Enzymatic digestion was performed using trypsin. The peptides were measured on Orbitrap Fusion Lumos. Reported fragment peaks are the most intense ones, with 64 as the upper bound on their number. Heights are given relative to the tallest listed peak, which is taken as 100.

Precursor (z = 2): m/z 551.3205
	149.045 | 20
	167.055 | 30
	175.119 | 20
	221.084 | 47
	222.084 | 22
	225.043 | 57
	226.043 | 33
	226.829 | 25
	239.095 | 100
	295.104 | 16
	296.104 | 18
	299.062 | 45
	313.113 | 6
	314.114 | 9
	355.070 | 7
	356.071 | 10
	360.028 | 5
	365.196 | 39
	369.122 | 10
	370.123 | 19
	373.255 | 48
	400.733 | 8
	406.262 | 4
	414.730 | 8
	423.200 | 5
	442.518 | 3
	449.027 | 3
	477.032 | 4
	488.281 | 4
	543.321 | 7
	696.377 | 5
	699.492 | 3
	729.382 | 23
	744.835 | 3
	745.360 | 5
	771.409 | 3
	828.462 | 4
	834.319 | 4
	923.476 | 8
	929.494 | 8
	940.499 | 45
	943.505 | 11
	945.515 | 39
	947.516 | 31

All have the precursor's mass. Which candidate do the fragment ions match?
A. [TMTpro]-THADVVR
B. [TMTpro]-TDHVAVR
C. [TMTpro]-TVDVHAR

Candidate A.

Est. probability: 98%
Peak annotations: 373.255 [y3], 365.196 [b4++], 729.382 [b4], 175.119 [y1], 414.730 [b5++], 543.321 [b2], 696.377 [y6], 488.281 [y4], 406.262 [b1]